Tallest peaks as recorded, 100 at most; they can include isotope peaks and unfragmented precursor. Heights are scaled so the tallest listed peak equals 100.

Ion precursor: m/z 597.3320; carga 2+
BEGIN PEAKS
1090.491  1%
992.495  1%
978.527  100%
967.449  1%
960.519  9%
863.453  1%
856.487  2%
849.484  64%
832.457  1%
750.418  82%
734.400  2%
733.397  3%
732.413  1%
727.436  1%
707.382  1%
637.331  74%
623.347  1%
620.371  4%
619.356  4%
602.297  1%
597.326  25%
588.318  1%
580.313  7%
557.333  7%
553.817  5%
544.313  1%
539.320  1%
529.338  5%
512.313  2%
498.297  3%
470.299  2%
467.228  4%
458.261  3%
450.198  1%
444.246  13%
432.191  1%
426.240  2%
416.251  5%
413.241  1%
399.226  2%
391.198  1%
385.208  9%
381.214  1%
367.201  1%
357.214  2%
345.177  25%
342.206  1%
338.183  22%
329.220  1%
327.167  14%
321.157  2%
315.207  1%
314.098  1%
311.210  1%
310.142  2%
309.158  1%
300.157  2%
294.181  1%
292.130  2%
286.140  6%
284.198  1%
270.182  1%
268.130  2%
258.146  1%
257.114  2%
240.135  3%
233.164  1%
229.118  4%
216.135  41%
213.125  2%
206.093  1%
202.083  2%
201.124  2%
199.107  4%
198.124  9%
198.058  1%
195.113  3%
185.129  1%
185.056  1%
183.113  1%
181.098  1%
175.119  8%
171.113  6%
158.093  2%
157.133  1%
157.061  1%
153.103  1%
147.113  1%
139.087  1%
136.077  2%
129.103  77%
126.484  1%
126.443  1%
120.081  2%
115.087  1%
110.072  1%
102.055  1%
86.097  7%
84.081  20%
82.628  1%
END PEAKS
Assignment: SKEVLGLEYR - 99%
Chemical formula: C53H88N14O17; Monoisotopic mass: 1192.6452 Da; Error: +3.6 ppm; Intensity explained: 76%; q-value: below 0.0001; Source protein: NAD-dependent epimerase/dehydratase domain-containing protein (SMACR_07303, A0A8S8ZPY3); Location: 345-354; Neutral mass: 1192.649 Da
Labelled peaks: immonium K-NH3 (84.081) | immonium L/I (86.097) | immonium E (102.055) | immonium Y (136.077) | y1-NH3+ (158.093) | int LG (171.113) | y1+ (175.119) | b2-H2O+ (198.124) | b2-NH3+ (199.107) | int EV-CO (201.124) | b2+ (216.135) | int EV (229.118) | int KE-H2O (240.135) | int KE (258.146) | int VLG (270.182) | int LGL (284.198) | int GLE (300.157) | y2-NH3+ (321.157) | b3-H2O+ (327.167) | y2+ (338.183) | b3+ (345.177) | int KEV (357.214) | y6-NH3++ (367.201) | int EVLG (399.226) | int LGLE (413.241) | a4+ (416.251) | b4-H2O+ (426.240) | b4+ (444.246) | y3-NH3+ (450.198) | y3+ (467.228) | int KEVL (470.299) | a5+ (529.338) | b5-H2O+ (539.320) | y9++ (553.817) | b5+ (557.333) | y4+ (580.313) | p-H2O++ (588.318) | y5+ (637.331) | b7+ (727.436) | y6-H2O+ (732.413) | y6-NH3+ (733.397) | y6-NH3+ iso1 (734.400) | y6+ (750.418) | y7-NH3+ (832.457) | y7+ (849.484) | b8+ (856.487) | y8-H2O+ (960.519) | y8+ (978.527)

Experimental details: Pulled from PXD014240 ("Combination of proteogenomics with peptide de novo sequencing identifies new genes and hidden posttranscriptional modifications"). The sample was obtained from Sordaria macrospora. Recorded for this sample: strain: R19027 (wild type); genotype: wild type; genome: PRJNA391581; material: mycelium; time: 7 days; medium: BMM liquid medium; method: trypsin digestion, pH 8. The proteins underwent trypsin digestion.